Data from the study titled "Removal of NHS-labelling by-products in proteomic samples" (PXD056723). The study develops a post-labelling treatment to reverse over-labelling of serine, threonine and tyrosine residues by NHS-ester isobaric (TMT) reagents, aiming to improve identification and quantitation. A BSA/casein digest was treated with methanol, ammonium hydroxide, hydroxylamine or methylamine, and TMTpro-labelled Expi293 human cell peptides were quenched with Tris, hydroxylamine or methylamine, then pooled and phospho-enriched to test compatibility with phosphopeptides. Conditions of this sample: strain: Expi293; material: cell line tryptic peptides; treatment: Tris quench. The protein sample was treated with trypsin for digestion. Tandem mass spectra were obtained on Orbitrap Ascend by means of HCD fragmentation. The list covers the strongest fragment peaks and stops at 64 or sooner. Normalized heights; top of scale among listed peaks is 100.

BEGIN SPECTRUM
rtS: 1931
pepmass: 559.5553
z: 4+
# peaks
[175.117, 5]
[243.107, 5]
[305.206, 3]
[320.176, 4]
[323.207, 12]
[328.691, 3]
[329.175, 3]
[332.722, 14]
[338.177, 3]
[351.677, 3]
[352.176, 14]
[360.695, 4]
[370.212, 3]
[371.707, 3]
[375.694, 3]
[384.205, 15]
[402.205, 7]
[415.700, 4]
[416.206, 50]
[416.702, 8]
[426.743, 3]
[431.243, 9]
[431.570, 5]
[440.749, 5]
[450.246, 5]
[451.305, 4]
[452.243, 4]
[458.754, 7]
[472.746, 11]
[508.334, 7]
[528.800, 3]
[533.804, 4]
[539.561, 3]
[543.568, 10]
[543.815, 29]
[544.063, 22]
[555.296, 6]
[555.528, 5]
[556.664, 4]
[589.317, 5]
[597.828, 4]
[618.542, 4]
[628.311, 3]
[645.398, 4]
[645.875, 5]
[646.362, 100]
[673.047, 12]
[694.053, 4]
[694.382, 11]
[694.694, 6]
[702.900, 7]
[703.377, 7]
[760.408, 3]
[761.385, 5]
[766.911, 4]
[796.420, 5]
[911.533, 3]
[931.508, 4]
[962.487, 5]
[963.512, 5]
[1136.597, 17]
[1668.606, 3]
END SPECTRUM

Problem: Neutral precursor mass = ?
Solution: Evaluating 4 × (m/z − 1.00728) gives 2234.192 Da.

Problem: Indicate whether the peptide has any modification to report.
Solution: Yes. Present: a TMTpro tag on the N-terminus, oxidation on M1 and a TMTpro tag on K13.

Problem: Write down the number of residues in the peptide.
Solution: Number of residues: 14.

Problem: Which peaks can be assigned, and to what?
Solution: y1+ +R at 175.117; y3++ +GK(tmtpro) at 332.722; y7++ at 533.804; y8++ +Q at 597.828; y9++ +P at 646.362; y9+++ at 431.243; y10++ +I at 702.900; b1+ +(tmtpro)-M(ox) at 452.243; b3++ +HN at 352.176; b4++ +Q at 416.206; b5++ +I at 472.746; y8-NH3++ at 589.317; y10-NH3++ at 694.382; precursor-NH3++++ at 555.296; internal NQ at 243.107

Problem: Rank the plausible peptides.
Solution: (tmtpro)-M(ox)HNQIPQVTSDGK(tmtpro)R - 0.99

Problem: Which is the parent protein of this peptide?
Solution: ATP-dependent RNA helicase DDX1 (DDX1, Q92499, Homo sapiens), residues 387 to 400.